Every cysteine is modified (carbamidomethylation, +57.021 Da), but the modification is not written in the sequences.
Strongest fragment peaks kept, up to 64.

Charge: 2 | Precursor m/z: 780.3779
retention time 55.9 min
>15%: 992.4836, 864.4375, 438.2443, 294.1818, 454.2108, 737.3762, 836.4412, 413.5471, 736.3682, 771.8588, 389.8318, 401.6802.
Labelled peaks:
m/z 294.1818: y2
m/z 438.2443: b4
m/z 454.2108: y3
m/z 736.3682: b7
m/z 771.8588: precursor-NH3++
m/z 864.4375: b8
m/z 992.4836: b9
Candidate peptides: {"(-17.03)-QAVRPSNQQNCFK": 0.99}
Modified residues: cyclisation to pyroglutamate on the N-terminus | Formula: C65H102N22O21S | Monoisotopic mass: 1558.7311 Da | Mass error: +6.5 ppm | Matched intensity: 73% | Cleavages seen: 6 of 12 | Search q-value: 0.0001 | Protein match: Thrombospondin type-1 domain-containing protein 7A (Thsd7a, Q69ZU6) | Taxon: Mus musculus | Precursor neutral mass: 1558.741 Da

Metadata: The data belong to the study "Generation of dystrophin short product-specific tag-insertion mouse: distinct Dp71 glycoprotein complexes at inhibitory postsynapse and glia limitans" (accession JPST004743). Sampled organism(s): Mus musculus. The peptides come from proteins digested with trypsin. Fragmentation by HCD; spectra measured on Q Exactive.